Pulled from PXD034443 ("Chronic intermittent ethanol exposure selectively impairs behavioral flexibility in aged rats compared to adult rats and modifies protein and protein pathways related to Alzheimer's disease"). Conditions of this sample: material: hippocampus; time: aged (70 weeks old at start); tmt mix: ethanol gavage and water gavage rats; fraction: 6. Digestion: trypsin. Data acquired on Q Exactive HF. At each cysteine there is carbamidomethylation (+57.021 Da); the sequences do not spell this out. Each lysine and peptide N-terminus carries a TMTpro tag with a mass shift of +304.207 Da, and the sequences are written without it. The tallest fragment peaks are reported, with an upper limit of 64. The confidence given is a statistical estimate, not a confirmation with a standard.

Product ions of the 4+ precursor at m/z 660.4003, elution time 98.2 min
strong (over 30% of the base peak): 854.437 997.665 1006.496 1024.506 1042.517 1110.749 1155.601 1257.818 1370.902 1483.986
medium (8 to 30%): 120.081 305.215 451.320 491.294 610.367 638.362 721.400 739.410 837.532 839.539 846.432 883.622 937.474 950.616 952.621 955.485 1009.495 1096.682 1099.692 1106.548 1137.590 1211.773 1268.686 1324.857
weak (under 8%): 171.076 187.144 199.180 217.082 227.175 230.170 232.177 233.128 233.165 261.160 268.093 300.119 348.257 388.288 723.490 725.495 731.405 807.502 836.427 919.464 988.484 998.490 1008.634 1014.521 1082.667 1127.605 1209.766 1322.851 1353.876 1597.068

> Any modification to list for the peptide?
No, there is none to report.

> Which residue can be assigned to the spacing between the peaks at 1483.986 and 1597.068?
The match is leucine or isoleucine (L/I): gap 113.082, residue mass 113.084.

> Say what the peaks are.
120.08: F immonium, 199.18: int. II-28, 217.08: int. TD, 227.18: int. II, 233.17: int. LF-28, 261.16: int. LF, 305.22: cleaved tag, 451.32: y1, 491.29: b1, 610.37: a2, 638.36: b2, 721.40: b3-18, 739.41: b3, 807.50: int. FLNK, 836.43: b4-18, 854.44: b4, 883.62: y2, 937.47: b5-18, 955.49: b5, 997.67: y3, 1014.52: a6, 1024.51: b6-18, 1042.52: b6, 1110.75: y4, 1127.61: a7, 1137.59: b7-18, 1155.60: b7, 1257.82: y5, 1268.69: b8, 1353.88: y6-17, 1370.90: y6, 1483.99: y7, 1597.07: y8

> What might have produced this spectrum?
WFTDTSIILFLNKK
P(correct): 0.99
Other contenders: none close

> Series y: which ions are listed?
y1, y2, y3, y4, y5, y6, y7 and y8.